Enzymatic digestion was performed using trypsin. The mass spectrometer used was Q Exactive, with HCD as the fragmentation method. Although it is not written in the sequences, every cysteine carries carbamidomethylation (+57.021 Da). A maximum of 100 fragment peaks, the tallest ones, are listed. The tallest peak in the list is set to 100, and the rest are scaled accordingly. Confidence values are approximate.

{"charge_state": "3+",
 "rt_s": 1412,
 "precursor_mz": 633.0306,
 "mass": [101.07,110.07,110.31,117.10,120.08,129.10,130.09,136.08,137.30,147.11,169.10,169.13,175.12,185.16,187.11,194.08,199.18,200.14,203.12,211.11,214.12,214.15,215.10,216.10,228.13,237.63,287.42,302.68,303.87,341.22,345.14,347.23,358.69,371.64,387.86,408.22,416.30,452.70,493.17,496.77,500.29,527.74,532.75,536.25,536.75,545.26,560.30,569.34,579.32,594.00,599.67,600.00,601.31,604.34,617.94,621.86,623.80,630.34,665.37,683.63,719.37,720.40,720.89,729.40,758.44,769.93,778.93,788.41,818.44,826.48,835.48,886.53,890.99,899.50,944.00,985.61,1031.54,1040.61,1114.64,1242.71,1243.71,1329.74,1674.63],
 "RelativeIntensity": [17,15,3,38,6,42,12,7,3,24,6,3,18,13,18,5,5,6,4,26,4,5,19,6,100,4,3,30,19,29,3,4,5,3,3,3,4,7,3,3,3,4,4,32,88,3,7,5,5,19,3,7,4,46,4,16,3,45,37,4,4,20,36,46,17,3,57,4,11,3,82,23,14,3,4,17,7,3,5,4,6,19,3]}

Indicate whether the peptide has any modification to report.
Modifications to report: none.

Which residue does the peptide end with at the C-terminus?
Lysine (K)

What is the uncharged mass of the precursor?
Neutral mass = 3 × (m/z − 1.00728) = 1896.070 Da.

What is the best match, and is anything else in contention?
VQLVQSGAEVKKPGESLK [almost certain]

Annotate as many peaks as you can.
101.07,imm. Q
129.10,y1-H2O
130.09,y1-NH3
147.11,y1
200.14,a2
211.11,b2-NH3
216.10,internal QS
228.13,b2
341.22,b3
345.14,internal SGAE
347.23,y3
600.00,y17 3+
621.86,y12 2+
630.34,y6
665.37,y13 2+
720.40,y14-H2O 2+
720.89,y14-NH3 2+
729.40,y14 2+
758.44,y7
769.93,y15-H2O 2+
778.93,y15 2+
826.48,y16-H2O 2+
835.48,y16 2+
886.53,y8
890.99,y17-NH3 2+
899.50,y17 2+
985.61,y9
1114.64,y10
1242.71,y12
1243.71,y12 isotope
1329.74,y13